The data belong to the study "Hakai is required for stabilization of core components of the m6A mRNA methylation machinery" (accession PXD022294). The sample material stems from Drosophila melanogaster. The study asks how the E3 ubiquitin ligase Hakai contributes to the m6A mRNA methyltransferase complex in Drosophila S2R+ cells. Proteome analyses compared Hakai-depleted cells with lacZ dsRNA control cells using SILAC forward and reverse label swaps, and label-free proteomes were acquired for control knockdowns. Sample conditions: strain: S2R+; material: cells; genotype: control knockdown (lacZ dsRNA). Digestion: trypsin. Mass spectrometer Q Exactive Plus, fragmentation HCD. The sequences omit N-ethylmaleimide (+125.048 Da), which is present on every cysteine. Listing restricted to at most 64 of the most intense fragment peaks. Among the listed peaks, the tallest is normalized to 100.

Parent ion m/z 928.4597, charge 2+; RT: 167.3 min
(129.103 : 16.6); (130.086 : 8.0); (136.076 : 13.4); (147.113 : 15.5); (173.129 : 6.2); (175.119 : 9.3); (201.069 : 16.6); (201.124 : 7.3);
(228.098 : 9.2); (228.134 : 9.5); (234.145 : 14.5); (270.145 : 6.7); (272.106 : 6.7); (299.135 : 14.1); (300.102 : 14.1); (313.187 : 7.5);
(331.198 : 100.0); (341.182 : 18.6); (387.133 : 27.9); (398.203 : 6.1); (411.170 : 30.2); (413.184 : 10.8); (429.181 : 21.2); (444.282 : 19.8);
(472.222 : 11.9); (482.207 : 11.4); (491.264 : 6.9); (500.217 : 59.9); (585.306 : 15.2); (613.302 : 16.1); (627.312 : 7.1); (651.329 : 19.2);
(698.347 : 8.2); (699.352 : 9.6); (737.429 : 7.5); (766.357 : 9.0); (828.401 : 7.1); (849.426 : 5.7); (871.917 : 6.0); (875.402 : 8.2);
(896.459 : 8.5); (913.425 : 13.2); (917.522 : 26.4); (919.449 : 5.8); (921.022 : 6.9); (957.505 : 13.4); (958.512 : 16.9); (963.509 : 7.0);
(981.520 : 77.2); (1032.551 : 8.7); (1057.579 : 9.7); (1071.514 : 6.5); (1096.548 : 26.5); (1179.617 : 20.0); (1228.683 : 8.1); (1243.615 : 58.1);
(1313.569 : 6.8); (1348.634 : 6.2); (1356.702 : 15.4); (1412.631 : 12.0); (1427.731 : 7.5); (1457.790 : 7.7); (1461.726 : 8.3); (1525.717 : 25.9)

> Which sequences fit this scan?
{"LSCAIFDPM[+15.9949]GHVLPSK": "99%"}

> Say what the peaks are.
129.103 y1-H2O
130.086 y1-NH3
147.113 y1
173.129 a2
201.124 b2
234.145 y2
272.106 int(CA-CO)
300.102 int(CA)
313.187 y3-H2O
331.198 y3
387.133 int(SCA)
411.170 b3-H2O
413.184 int(CAI)
429.181 b3
444.282 y4
472.222 a4
482.207 b4-H2O
491.264 y9(2+)
500.217 b4
585.306 a5
613.302 b5
651.329 int(PM[+15.9949]GHVL)
737.429 y7
828.401 y14(2+)
871.917 y15(2+)
875.402 b7
896.459 p-CH4SO(2+)
917.522 y9-CH4SO
919.449 p-H2O(2+)
963.509 y9-H2O
981.520 y9
1032.551 y10-CH4SO
1096.548 y10
1179.617 y11-CH4SO
1243.615 y11
1313.569 b11
1348.634 b12-CH4SO
1356.702 y12
1412.631 b12
1427.731 y13
1461.726 b13-CH4SO
1525.717 b13

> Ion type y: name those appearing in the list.
y1, y2, y3, y4, y7, y9, y10, y11, y12, y13, y14 and y15.

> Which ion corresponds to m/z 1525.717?
m/z 1525.717 is due to b13, that is, the first 13 residues (LSCAIFDPMGHVL), charge 1+.

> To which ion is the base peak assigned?
The ion at m/z 331.198 is y3, corresponding to the last 3 residues (PSK), charge 1+.

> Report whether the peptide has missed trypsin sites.
No.